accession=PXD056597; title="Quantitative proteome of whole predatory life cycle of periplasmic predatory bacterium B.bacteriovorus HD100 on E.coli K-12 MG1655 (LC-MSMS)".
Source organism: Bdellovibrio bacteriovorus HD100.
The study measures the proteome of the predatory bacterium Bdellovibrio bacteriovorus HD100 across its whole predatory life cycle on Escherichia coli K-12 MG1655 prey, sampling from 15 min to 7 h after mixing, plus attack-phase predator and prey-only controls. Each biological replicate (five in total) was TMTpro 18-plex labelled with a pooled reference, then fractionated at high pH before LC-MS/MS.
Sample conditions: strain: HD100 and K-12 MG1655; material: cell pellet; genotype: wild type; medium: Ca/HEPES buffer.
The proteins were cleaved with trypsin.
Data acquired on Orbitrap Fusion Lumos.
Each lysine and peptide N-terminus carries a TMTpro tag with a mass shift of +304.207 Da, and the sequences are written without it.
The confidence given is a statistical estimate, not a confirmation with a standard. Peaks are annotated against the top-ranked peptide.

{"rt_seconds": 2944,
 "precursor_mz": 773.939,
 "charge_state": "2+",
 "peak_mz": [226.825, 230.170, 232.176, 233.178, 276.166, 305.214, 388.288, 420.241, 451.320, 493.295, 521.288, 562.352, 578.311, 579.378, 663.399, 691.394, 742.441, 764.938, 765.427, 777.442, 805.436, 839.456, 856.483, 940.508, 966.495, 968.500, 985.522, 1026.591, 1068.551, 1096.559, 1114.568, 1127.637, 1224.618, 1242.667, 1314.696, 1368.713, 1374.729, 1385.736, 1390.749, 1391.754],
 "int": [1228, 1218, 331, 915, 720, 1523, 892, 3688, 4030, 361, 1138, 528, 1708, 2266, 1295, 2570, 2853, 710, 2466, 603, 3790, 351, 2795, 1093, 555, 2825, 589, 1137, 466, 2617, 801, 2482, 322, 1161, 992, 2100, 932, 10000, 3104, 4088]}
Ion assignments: 451.320 y1 | 579.378 y2 | 742.441 y3 | 856.483 y4 | 1026.591 y6 | 1127.637 y7 | 420.241 b1 | 521.288 b2 | 578.311 b3 | 691.394 b4 | 805.436 b5 | 968.500 b6 | 1096.559 b7 | 562.352 y2-NH3 | 839.456 y4-NH3 | 493.295 a2 | 663.399 a4 | 777.442 a5 | 940.508 a6 | 764.938 parent-H2O^2+ | 765.427 parent-NH3^2+ | 305.214 whole tag
Possible peptides:
  DTGLNYQK [99%]
Calculated mass: 1545.8648 Da
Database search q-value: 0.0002
Precursor neutral mass: 1545.863 Da
Order taken from the database: none